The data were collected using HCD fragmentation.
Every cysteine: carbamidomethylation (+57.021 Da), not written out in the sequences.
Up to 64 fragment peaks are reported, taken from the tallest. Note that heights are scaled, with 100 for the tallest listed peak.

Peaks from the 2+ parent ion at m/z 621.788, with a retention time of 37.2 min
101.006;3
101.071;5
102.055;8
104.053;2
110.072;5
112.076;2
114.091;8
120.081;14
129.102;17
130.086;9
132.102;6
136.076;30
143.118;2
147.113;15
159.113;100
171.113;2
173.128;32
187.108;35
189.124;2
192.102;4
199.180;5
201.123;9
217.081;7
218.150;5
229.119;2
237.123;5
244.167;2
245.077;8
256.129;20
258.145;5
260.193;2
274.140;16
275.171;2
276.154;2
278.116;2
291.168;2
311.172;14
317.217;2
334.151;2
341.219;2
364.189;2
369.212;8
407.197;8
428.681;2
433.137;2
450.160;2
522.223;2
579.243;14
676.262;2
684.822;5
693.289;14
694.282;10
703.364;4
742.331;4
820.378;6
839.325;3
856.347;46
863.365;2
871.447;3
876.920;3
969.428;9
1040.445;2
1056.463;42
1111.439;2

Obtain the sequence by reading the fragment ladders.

The 2+ precursor ion, m/z 621.788, has neutral mass 1241.561 Da.

The y-ion series, read from the C-terminus, with a start of 19.018 (water plus a proton):
y1 147.113: +128.095 = K
y2 276.154: +129.041 = E
y3 407.197: +131.043 = M
y4 522.223: +115.026 = D
y5 579.243: +57.020 = G
y6 693.289: +114.046 = N
y7 856.347: +163.058 = Y
y8 969.428: +113.081 = L/I
y9 1056.463: +87.035 = S
Whole peptide (MH+) minus the last y ion: 186.11 = tentatively S + V, order unknown

Start at 1.007 (a proton) and follow the b series from the N-terminus:
b2 187.108: +186.101 = tentatively S + V, order unknown
b3 274.140: +87.032 = S

These singly charged ions give only part of the sequence: <186.101>SLYNGDMEK. Any L could be I.

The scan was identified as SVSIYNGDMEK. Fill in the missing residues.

186.101 = SV (calculated 186.100)
Its calculated mass is 1241.560 Da, and the precursor gives 1241.561.

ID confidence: high, 99%
Assigned peaks: Imm-E 102.06, Imm-M 104.05, y1-H2O 129.10, y1-NH3 130.09, Imm-Y 136.08, y1 147.11, a2 159.11, internal SI-CO 173.13, b2 187.11, internal SI 201.12, b3-H2O 256.13, y2-H2O 258.15, b3 274.14, y2 276.15, internal YN 278.12, internal SIY 364.19, b4-H2O 369.21, y3 407.20, y7^2 428.68, internal GDME 433.14, internal YNGD 450.16, y4 522.22, y5 579.24, y6-NH3 676.26, y6 693.29, y7-NH3 839.33, y7 856.35, y8 969.43, y9 1056.46